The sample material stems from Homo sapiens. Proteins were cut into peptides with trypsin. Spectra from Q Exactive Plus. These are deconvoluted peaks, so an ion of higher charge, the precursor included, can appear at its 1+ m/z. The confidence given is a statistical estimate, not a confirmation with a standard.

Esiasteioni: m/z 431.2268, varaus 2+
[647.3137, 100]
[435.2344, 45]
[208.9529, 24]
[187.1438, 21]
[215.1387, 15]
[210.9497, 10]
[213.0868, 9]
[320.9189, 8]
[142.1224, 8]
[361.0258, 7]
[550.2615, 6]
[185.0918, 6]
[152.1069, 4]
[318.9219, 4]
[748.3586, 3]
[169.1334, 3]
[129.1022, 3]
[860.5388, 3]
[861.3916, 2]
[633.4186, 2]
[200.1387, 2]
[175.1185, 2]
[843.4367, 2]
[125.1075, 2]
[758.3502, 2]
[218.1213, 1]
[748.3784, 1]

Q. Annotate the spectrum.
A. y1 175.1185, int PD-CO 185.0918, a2 187.1438, int PD 213.0868, b2 215.1387, y3 435.2344, y4 550.2615, y5 647.3137, y6 748.3586

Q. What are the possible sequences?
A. LTPDPYR (confidence 0.99)

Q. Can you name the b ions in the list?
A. b2.

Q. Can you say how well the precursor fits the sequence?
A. The theoretical value, m/z 431.2269, yields a relative error of -0.2 ppm.

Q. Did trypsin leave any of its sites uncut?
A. No missed sites.